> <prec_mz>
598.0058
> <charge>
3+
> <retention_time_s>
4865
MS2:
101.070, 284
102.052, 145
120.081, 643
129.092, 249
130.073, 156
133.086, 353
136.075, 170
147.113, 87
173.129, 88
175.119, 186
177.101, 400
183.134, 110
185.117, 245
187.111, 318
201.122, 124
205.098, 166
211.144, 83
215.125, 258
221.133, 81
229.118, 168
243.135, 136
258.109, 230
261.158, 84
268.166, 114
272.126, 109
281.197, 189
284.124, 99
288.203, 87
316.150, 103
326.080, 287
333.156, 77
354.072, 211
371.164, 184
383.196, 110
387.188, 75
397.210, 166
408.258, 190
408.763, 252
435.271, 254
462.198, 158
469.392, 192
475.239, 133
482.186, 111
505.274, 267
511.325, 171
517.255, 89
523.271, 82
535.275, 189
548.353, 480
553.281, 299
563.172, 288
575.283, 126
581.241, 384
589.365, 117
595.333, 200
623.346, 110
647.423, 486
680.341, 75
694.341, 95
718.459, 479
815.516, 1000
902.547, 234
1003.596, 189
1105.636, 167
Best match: GFQEILTTSPAVLFIR
Confidence: 99%
Alternative assignments: -
Molecular formula: C84H134N20O23; Explained intensity: 42%; Bonds covered: 13 of 15; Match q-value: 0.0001; Precursor neutral mass: 1790.996 Da; Order taken from the database: G1-F2, L6-T7
Fragment assignments: y7 (815.516) | imm F (120.081) | y5 (647.423) | y4 (548.353) | y6 (718.459) | a2 (177.101) | imm Q (101.070) | y3 (435.271) | y8 (902.547) | y7++ (408.258) | y9 (1003.596) | y1 (175.119) | b2 (205.098) | b4 (462.198) | b5 (575.283) | int PAV (268.166) | y2 (288.203) | b3 (333.156) | int TTSP (387.188)

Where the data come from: Peptides were produced with trypsin as the protease.